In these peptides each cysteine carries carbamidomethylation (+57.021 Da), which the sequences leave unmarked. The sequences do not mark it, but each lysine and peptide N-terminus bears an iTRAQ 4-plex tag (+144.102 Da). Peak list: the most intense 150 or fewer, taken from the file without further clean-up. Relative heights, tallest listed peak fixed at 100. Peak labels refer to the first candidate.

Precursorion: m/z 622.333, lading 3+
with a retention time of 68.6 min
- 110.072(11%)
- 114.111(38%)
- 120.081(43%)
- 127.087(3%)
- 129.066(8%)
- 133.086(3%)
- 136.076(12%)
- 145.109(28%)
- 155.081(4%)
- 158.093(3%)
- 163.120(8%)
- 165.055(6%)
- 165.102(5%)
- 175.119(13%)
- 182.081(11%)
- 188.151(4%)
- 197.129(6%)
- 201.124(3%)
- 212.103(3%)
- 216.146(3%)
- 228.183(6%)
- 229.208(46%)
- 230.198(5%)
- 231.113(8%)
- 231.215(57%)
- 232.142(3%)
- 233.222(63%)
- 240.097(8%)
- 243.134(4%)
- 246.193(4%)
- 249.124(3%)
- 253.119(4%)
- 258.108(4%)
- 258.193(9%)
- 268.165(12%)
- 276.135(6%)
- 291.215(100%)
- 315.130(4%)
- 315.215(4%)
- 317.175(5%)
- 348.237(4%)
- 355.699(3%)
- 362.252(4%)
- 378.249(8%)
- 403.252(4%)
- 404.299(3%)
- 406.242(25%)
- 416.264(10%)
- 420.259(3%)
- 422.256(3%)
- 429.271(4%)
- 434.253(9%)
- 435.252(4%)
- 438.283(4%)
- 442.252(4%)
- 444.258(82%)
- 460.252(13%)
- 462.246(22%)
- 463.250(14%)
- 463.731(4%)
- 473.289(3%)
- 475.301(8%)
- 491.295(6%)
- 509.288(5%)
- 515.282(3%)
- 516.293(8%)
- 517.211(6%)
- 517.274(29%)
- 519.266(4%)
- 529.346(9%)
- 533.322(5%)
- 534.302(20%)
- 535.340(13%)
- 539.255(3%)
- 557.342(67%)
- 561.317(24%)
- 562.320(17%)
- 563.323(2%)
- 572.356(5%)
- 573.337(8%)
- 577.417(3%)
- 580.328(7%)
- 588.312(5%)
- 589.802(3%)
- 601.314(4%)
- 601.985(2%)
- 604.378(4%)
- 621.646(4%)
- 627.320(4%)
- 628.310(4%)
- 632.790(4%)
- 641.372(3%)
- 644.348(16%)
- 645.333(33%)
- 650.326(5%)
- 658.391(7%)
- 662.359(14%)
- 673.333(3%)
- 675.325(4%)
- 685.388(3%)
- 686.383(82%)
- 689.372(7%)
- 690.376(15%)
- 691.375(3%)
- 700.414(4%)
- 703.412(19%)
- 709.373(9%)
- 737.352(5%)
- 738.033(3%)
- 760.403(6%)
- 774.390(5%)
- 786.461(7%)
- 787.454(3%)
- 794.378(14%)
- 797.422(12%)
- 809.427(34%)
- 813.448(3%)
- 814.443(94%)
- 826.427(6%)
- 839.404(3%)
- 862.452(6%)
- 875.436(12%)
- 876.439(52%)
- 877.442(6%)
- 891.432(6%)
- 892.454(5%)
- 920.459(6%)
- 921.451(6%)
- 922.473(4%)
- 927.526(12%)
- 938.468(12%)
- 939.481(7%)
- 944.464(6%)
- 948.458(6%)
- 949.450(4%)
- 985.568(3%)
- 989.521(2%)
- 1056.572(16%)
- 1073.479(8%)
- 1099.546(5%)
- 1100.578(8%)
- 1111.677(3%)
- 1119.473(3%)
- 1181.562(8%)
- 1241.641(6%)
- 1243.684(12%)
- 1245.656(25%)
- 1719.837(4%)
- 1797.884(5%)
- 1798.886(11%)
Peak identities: 291.215 -> y1; 406.242 -> y2; 534.302 -> y3; 662.359 -> y4; 809.427 -> y5; 938.468 -> y6; 258.193 -> b1; 315.215 -> b2; 444.258 -> b3; 557.342 -> b4; 686.383 -> b5; 814.443 -> b6; 927.526 -> b7; 1056.572 -> b8; 516.293 -> y3-H2O; 517.274 -> y3-NH3; 644.348 -> y4-H2O; 645.333 -> y4-NH3; 920.459 -> y6-H2O; 921.451 -> y6-NH3; 797.422 -> b6-NH3; 230.198 -> a1; 416.264 -> a3; 529.346 -> a4; 658.391 -> a5; 240.097 -> int EQ-H2O; 243.134 -> int EI; 258.108 -> int EQ; 276.135 -> int FQ; 120.081 -> imm. F; 145.109 -> whole tag; 114.111 -> reporter ion
First choice: LGEIEQIEFQQDK
Est. probability: 99%
Mods: only the fixed ones
Monoisotopic mass: 1863.9822 Da
Matched intensity: 47%
Cleavages seen: 12 of 12
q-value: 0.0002
Precursor neutral mass: 1863.977 Da
Order taken from the database: none

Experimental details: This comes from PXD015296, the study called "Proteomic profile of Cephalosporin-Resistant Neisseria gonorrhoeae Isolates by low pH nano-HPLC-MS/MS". The sample originates from Neisseria gonorrhoeae. Sample conditions: material: cells; medium: GC agar; time: 20 h growth; extract: whole-cell lysate, tryptic peptides; itraq channels: reference strain ATCC 49226 (114) and three cephalosporin-resistant clinical isolates (115, 116, 117). Digest: trypsin. Spectra from Q Exactive.